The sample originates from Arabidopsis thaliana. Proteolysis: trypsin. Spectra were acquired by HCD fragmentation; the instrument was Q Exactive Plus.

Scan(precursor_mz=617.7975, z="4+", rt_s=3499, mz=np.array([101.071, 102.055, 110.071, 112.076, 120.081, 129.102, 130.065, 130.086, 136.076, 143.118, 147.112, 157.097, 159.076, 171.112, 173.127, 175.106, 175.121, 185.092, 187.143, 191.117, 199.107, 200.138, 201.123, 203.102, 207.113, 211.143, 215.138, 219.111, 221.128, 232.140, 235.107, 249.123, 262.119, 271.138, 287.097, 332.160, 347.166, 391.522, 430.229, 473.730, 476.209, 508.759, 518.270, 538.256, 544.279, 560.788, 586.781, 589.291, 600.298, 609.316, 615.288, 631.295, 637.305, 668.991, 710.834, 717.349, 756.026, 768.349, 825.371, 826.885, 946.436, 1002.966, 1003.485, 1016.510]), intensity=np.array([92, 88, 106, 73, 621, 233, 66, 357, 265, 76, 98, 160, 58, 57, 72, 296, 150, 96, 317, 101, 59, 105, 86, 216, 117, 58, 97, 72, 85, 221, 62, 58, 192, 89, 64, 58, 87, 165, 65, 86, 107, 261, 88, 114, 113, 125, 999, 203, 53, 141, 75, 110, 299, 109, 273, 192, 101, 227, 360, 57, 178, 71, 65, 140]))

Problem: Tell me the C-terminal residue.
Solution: Residue: arginine (R).

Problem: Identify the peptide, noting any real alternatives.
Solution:
* TTFNIK(+114.04)NDFTPEEEEEVRR: secure, 99%

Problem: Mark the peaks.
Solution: {"immonium E": 102.06, "immonium F": 120.08, "int. TP-CO": 171.11, "a2": 175.11, "y1": 175.12, "b2-H2O": 185.09, "int. TP": 199.11, "b2": 203.10, "int. TF-CO": 221.13, "int. TF": 249.12, "int. FN": 262.12, "b3-H2O": 332.16, "y9(3+)": 391.52, "y7(2+)": 473.73, "y8(2+)": 538.26, "y9(2+)": 586.78, "b9-H2O(2+)": 589.29, "y14(3+)": 631.30, "y10(2+)": 637.31, "y15(3+)": 668.99, "y11(2+)": 710.83, "y17(3+)": 756.03, "y12(2+)": 768.35, "y13(2+)": 825.37, "y14(2+)": 946.44, "y15(2+)": 1002.97}

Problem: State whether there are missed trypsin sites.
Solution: Missed after R18; count 1.

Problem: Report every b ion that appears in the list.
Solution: b2.